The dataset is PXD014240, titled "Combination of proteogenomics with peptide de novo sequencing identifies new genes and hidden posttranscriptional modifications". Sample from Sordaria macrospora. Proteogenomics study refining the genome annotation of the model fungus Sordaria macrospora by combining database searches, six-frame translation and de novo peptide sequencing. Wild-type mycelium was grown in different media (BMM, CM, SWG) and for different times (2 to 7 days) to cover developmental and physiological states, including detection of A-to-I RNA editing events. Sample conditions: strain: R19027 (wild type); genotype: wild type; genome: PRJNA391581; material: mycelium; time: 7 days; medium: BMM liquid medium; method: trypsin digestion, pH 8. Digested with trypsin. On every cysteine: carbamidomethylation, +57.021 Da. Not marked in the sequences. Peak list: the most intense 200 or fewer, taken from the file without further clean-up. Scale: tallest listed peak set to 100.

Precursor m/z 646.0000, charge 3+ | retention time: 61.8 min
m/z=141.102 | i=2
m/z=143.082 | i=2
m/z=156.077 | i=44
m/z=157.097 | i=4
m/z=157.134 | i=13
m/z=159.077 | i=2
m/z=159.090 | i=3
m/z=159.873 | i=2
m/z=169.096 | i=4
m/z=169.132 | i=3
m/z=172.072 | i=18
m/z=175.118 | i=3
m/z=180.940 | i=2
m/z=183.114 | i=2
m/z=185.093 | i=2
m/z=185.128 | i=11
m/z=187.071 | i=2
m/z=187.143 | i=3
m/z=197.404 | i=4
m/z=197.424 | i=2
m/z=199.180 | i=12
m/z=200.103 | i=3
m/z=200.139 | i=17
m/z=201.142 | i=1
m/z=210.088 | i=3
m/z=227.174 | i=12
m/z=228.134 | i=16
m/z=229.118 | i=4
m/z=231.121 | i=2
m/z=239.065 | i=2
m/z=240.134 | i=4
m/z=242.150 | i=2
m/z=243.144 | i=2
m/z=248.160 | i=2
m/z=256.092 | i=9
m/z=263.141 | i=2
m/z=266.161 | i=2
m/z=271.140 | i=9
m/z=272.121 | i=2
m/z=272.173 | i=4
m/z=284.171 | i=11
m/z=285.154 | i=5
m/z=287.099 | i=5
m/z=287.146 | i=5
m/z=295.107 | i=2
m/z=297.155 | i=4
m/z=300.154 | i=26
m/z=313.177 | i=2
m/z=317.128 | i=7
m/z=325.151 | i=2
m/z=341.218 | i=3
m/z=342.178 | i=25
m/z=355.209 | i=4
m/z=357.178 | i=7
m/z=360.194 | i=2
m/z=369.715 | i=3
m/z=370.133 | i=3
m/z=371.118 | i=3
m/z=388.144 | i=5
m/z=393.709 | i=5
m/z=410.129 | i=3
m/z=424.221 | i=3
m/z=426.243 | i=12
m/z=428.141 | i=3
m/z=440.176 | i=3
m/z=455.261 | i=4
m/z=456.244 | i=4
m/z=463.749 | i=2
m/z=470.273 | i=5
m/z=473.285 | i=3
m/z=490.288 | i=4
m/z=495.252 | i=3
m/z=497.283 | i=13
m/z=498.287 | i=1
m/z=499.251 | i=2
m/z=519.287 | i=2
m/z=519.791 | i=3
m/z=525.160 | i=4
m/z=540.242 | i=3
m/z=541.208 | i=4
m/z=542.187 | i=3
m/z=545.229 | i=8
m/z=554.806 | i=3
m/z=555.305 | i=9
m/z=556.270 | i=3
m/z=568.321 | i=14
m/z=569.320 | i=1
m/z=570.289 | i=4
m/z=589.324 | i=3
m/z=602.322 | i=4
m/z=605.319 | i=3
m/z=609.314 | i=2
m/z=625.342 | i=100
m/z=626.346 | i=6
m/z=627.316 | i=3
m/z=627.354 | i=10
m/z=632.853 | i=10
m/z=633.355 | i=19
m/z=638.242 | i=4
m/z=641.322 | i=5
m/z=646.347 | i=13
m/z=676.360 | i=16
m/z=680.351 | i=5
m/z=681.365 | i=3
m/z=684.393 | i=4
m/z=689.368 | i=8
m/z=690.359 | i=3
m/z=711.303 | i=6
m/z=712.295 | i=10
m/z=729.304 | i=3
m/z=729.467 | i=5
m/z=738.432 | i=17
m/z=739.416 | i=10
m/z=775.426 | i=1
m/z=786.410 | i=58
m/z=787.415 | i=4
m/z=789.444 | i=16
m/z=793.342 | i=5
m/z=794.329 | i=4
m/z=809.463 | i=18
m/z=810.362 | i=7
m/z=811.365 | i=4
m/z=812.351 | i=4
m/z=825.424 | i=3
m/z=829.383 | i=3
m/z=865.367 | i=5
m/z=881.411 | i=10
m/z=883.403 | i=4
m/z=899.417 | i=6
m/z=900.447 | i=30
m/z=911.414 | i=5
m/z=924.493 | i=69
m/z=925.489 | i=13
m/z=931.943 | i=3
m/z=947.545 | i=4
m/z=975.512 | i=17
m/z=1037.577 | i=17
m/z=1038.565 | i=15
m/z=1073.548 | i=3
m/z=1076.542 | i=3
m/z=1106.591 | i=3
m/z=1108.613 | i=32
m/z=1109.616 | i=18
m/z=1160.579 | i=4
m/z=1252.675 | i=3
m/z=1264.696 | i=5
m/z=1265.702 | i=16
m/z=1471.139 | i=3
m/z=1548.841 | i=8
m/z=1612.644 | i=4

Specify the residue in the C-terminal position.
Histidine, symbol H.

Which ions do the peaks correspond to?
156.077 [y1 +H]; 284.171 [y2 +K]; 355.209 [y3 +A]; 426.243 [y4 +A]; 497.283 [y5 +A]; 568.321 [y6 +A]; 625.342 [y7 +G]; 313.177 [y7^2]; 738.432 [y8 +I]; 369.715 [y8^2]; 809.463 [y9 +A]; 924.493 [y10 +D]; 1037.577 [y11 +I]; 519.287 [y11^2]; 1108.613 [y12 +A]; 554.806 [y12^2]; 1264.696 [y14 +GV]; 632.853 [y14^2]; 1548.841 [y17 +GNL]; 172.072 [b2 +NG]; 388.144 [b4 +TD]; 729.304 [b8]; 899.417 [b10 +VA]; 266.161 [y2-18]; 256.092 [b3-17]; 370.133 [b4-18]; 371.118 [b4-17]; 428.141 [b5-17]; 541.208 [b6-18]; 542.187 [b6-17]; 711.303 [b8-18]; 712.295 [b8-17]; 810.362 [b9-18]; 881.411 [b10-18]; 143.082 [internal AA]; 157.097 [internal GV]; 157.134 [internal AI-28]; 159.077 [internal GT]; 185.128 [internal AI]; 187.071 [internal DA]; 200.103 [internal GAA]; 200.139 [internal AK]; 228.134 [internal NL]; 229.118 [internal ID]; 242.150 [internal AIG]; 271.140 [internal GAAA]; 285.154 [internal GNL]; 287.099 [internal DGN]; 300.154 [internal AID]; 341.218 [internal LGVA]; 342.178 [internal GNLG]; 357.178 [internal DAIG]; 201.142 [internal AK+i]; 498.287 [y5+i]; 569.320 [y6+i]; 626.346 [y7+i]; 811.365 [b9-18+i]; 925.489 [y10+i]; 1109.616 [y12+i]

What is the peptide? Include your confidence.
* NGTDGNLGVAIDAIGAAAAKH | secure

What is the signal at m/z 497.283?
mz=497.283; ion=y5; description=the last 5 residues (AAAKH), charge 1+

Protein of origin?
Phospho-2-dehydro-3-deoxyheptonate aldolase (SMACR_03269, A0A8S9A1B4), residues 193 to 213.

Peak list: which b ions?
b2, b4, b8 and b10.

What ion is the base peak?
The signal at m/z 625.342 is annotated y7: the last 7 residues (GAAAAKH), charge 1+.